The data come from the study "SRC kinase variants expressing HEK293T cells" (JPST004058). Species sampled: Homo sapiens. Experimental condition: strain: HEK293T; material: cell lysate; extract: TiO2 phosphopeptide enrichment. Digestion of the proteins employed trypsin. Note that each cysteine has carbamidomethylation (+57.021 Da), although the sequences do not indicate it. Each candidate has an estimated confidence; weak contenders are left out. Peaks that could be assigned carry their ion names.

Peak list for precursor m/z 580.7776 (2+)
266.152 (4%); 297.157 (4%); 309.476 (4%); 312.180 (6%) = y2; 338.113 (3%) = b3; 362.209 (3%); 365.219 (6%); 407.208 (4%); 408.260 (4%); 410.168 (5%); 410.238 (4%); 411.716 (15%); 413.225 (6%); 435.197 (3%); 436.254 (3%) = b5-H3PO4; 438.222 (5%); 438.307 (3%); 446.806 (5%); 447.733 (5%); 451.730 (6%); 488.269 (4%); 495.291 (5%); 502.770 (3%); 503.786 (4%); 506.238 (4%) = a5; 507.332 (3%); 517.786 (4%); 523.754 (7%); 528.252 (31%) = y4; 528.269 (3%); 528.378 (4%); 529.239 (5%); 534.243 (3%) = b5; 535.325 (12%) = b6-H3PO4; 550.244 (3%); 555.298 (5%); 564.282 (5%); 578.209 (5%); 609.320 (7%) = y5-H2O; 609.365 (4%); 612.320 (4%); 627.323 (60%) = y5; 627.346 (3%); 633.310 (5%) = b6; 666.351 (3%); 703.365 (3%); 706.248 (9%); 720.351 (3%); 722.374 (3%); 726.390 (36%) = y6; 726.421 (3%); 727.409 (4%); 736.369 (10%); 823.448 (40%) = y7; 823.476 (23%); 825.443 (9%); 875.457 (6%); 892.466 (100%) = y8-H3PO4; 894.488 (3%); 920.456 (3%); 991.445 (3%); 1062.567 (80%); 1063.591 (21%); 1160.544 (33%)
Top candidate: GIS(+79.97)PVVSEHR [99%]
Cleavages seen: 5 of 9
Protein: Ataxin-2 (ATXN2, Q99700)
Residues: 782-791
Protein's organism: Homo sapiens
Measured neutral mass: 1159.541 Da
Residues whose order the peaks leave open: G1-S3, S7-E8, H9-R10